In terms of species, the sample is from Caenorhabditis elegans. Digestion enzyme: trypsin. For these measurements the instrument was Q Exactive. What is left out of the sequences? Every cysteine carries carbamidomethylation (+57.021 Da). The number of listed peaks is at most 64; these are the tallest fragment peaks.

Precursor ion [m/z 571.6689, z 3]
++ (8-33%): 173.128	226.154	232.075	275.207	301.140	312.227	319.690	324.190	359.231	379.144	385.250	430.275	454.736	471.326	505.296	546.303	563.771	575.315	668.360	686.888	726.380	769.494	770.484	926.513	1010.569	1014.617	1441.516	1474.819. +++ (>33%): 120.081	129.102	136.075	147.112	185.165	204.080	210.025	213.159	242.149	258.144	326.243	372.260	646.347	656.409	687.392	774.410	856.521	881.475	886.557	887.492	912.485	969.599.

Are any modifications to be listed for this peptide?
No, nothing to report.

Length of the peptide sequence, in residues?
A total of 17 residues.

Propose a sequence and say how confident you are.
QIVSSTGALSLGQVPKK 99%

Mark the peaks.
129.102 (y1-H2O); 372.260 (y3); 856.521 (y8); 656.409 (y6); 258.144 (internal SLG); 147.112 (y1); 242.149 (b2); 969.599 (y9); 726.380 (b8-H2O); 686.888 (y14^2); 275.207 (y2); 769.494 (y7); 471.326 (y4); 385.250 (y7^2); 324.190 (b3-NH3)

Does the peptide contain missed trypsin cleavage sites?
1 (after K16).

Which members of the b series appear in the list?
b2.